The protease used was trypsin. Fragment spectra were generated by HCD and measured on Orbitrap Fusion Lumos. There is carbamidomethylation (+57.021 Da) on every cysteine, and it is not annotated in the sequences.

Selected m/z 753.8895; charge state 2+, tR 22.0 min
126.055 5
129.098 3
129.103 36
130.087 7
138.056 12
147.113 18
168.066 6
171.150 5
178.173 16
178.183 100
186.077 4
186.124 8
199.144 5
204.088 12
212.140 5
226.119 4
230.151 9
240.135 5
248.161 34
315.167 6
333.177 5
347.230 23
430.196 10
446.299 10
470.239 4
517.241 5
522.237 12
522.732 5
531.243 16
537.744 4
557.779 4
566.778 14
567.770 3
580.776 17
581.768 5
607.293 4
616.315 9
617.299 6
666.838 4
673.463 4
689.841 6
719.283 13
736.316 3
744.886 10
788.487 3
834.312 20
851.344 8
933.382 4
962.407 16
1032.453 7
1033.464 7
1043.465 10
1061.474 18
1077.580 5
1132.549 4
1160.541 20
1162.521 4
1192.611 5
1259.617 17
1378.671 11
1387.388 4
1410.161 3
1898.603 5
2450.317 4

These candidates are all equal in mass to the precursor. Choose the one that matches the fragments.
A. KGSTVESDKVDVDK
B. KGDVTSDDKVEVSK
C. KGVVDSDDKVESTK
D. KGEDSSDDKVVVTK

D, i.e. KGEDSSDDKVVVTK.

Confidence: confident
Fragment ions: 129.103 [y1-H2O], 130.087 [y1-NH3], 147.113 [y1], 171.150 [internal-VV-CO], 186.124 [b2], 199.144 [internal-VV], 230.151 [y2-H2O], 248.161 [y2], 315.167 [b3], 347.230 [y3], 430.196 [b4], 446.299 [y4], 522.237 [b10-H2O(2+)], 522.732 [b10-NH3(2+)], 531.243 [b10(2+)], 580.776 [b11(2+)], 673.463 [y6], 689.841 [y13(2+)], 719.283 [b7], 744.886 [p-H2O(2+)], 788.487 [y7], 834.312 [b8], 962.407 [b9], 1043.465 [b10-H2O], 1061.474 [b10], 1077.580 [y10], 1132.549 [a11], 1160.541 [b11], 1192.611 [y11], 1259.617 [b12], 1378.671 [y13]